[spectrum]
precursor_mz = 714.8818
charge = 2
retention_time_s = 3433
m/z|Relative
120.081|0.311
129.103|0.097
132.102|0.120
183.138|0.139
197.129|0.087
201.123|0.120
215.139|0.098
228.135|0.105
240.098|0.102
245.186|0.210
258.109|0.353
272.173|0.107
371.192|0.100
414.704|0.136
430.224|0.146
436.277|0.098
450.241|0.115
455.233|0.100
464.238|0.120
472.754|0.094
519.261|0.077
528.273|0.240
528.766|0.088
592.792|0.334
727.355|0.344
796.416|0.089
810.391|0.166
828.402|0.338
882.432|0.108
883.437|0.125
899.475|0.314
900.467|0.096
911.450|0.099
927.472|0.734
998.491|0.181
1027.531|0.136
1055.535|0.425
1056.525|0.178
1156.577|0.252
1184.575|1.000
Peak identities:
132.102 y1 +L
245.186 y2 +L
430.224 b3 +LC[Carbamidomethyl]R
727.355 b6 +PAE
828.402 b7 +T
414.704 b7^2
927.472 b8 +V
464.238 b8^2
1055.535 b9 +Q
528.273 b9^2
1184.575 b10 +E
592.792 b10^2
810.391 b7-18
455.233 b8-18^2
519.261 b9-18^2
899.475 a8
1027.531 a9
1156.577 a10
201.123 internal TV
228.135 internal VQ
240.098 internal QE-18
258.109 internal QE
371.192 internal QEL
Best match: LC[Carbamidomethyl]RPAETVQELL (confidence 99%)
Calculated monoisotopic mass: 1427.7443 Da
Error: +3.4 ppm
Intensity explained: 74%
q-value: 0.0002
Neutral mass: 1427.749 Da
Order not fixed by the main ion series: L1-R3, P4-E6

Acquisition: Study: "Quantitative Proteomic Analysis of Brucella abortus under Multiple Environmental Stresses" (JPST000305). The sample analysed here came from Brucella abortus. Recorded for this sample: strain: 104-M; material: cells. Cleavage enzyme: trypsin. What were the spectra measured on? Q Exactive.